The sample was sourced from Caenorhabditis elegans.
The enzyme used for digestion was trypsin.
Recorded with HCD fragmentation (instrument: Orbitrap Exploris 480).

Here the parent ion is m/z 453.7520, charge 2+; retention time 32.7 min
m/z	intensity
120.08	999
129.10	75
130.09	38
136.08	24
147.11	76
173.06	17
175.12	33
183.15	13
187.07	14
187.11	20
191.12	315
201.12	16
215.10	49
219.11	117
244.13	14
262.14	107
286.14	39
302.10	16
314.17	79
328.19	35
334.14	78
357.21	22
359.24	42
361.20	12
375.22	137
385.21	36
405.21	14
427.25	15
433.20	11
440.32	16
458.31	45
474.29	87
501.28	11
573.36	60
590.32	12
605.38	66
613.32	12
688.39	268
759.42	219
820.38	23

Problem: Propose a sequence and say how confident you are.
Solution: FADVVLDK [0.99]

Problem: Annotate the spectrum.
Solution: 147.11 y1+ +K | 262.14 y2+ +D | 375.22 y3+ +L | 474.29 y4+ +V | 573.36 y5+ +V | 688.39 y6+ +D | 759.42 y7+ +A | 219.11 b2+ +FA | 334.14 b3+ +D | 433.20 b4+ +V | 129.10 y1-H2O+ | 130.09 y1-NH3+ | 244.13 y2-H2O+ | 357.21 y3-H2O+ | 191.12 a2+ | 405.21 a4+ | 187.07 int(AD) | 187.11 int(DV-CO) | 215.10 int(DV) | 286.14 int(ADV) | 314.17 int(DVV) | 328.19 int(VLD) | 385.21 int(ADVV) | 427.25 int(DVVL) | 120.08 F immonium